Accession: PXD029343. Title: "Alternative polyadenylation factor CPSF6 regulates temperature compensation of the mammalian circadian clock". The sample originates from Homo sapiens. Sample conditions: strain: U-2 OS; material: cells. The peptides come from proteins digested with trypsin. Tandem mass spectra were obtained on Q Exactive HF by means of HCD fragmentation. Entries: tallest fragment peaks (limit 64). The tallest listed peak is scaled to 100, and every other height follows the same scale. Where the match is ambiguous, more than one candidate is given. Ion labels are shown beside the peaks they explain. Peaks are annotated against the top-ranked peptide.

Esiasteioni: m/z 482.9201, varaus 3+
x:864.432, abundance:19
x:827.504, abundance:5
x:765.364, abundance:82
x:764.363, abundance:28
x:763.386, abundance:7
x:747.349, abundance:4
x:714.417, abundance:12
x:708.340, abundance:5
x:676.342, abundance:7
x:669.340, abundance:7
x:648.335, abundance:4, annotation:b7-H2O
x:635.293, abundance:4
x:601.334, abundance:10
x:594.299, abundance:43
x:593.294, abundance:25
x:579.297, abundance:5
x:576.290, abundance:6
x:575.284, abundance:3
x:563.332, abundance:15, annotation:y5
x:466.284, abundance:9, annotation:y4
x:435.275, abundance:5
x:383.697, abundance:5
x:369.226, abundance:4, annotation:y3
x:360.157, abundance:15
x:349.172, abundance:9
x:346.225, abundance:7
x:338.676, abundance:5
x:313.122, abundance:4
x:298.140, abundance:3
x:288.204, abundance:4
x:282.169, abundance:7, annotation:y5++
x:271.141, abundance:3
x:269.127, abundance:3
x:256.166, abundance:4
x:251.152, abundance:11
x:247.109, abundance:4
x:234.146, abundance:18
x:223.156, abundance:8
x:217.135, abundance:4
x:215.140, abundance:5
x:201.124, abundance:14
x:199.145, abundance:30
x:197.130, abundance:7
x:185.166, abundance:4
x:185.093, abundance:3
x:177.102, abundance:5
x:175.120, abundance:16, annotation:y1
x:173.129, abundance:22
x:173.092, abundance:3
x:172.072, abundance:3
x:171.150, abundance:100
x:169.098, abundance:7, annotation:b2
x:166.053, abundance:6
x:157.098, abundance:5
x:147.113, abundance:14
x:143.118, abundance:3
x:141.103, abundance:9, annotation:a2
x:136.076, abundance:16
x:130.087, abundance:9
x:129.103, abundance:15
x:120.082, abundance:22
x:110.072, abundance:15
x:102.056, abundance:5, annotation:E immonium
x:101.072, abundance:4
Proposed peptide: APPAELSM[+15.9949]APPPPR - 0.90
PTMs: oxidation on M8 | Calculated monoisotopic mass: 1445.7337 Da | Bond coverage: 5 of 13 | Protein match: E3 ubiquitin-protein ligase Hakai (CBLL1, Q75N03) | Organism: Homo sapiens | Order taken from the database: A1-P2, P3-A9